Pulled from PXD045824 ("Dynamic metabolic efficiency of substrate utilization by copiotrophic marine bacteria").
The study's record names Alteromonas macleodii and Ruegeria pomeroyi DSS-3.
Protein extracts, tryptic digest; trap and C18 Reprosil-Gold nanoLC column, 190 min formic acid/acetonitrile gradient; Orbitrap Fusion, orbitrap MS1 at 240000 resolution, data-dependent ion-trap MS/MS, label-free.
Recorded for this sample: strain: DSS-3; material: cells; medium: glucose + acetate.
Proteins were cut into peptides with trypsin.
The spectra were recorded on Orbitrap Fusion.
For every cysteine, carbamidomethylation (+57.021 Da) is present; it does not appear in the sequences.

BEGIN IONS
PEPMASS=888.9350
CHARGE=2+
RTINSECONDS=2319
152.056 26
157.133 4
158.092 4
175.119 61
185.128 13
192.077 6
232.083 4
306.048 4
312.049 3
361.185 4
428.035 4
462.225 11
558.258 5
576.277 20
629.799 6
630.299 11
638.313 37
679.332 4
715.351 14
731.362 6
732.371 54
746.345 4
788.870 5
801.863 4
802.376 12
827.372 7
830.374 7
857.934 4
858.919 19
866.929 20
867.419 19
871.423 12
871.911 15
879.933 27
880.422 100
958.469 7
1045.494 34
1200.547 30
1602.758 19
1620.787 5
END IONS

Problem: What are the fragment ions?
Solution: 157.133 is a2 | 158.092 is y1-NH3 | 175.119 is y1 | 185.128 is b2 | 361.185 is y3 | 462.225 is y4 | 558.258 is y5-H2O | 576.277 is y5 | 629.799 is y10-NH3++ | 638.313 is y10++ | 715.351 is y6-NH3 | 732.371 is y6 | 746.345 is y12++ | 801.863 is b14++ | 802.376 is b7 | 830.374 is y7-NH3 | 879.933 is precursor-H2O++ | 880.422 is precursor-NH3++ | 958.469 is y8-NH3 | 1045.494 is b9 | 1602.758 is b14

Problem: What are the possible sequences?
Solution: IATSENWKDRNTGER 99%

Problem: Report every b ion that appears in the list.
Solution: b2, b7, b9 and b14.

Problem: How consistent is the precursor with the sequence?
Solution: The computed m/z is 888.9348; the error is therefore +0.2 ppm.